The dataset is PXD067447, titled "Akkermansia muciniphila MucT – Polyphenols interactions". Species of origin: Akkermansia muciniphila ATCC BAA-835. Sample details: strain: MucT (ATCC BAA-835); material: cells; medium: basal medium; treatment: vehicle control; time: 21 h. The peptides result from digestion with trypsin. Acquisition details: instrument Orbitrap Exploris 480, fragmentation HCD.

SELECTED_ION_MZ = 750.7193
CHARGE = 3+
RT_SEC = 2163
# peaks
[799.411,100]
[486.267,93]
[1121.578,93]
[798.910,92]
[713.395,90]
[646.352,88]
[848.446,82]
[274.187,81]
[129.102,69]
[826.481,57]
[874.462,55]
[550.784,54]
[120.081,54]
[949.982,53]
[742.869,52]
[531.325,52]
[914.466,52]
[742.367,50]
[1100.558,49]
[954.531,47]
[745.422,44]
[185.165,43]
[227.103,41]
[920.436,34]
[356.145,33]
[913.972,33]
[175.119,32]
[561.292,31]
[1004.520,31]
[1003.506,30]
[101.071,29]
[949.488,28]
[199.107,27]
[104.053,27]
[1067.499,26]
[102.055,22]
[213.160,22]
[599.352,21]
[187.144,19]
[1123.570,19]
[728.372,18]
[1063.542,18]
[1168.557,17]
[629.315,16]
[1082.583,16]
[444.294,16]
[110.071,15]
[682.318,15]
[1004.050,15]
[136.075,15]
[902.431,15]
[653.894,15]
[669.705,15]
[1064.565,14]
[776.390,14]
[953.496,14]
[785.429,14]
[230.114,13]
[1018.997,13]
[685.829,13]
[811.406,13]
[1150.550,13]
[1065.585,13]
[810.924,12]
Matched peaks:
486.267: y4
713.395: y6
274.187: y2
826.481: y7
120.081: imm. F
954.531: y8
920.436: b8
175.119: y1
101.071: imm. Q
1067.499: b9
102.055: imm. E
599.352: y5
1168.557: b10
629.315: b5
1082.583: y9
902.431: b8-H2O
776.390: b6
811.406: y14 2+
1150.550: b10-H2O
1065.585: y9-NH3
Putative peptide: KIEEEFGSFTQQLNIPDVR
Match confidence: 0.99
Alternative assignments: n/a
Mods: none
Monoisotopic mass: 2249.1328 Da
Mass error: +1.4 ppm
Backbone bonds with an ion: 12 of 18
Protein match: Sulfate adenylyltransferase subunit 1 (cysN, B2URN7)
Neutral mass: 2249.136 Da
Stretches of unproven order: K1-E5, G7-S8, P16-D17